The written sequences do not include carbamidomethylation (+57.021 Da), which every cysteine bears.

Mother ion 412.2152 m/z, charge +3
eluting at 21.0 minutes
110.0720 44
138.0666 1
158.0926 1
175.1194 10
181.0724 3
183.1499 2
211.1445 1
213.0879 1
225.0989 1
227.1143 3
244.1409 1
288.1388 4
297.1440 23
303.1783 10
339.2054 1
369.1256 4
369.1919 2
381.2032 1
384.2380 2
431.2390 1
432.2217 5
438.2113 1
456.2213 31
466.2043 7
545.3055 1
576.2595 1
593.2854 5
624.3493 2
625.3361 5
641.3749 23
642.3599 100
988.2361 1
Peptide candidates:
#1 HSRPDPLQ[+0.9840]QR, probability 95%
Bond coverage: 7 of 9 | Species: Homo sapiens | Measured neutral mass: 1233.624 Da | Residues the ladder does not order: H1-S2, P4-D5
Interpreted peaks:
ion	m/z
immonium H	110.0720
y(1)-NH3	158.0926
y(1)	175.1194
internal PL-CO	183.1499
internal PL	211.1445
internal PD	213.0879
b(2)	225.0989
internal SR	244.1409
b(5)-H2O^2	288.1388
b(5)^2	297.1440
y(2)	303.1783
internal RPD	369.1919
b(3)	381.2032
y(3)	432.2217
internal SRPD	456.2213
y(4)	545.3055
b(5)-NH3	576.2595
b(5)	593.2854
y(5)-NH3	625.3361
y(5)	642.3599

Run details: The sample was sourced from Homo sapiens. The digesting enzyme was trypsin. Peptides were fragmented with HCD.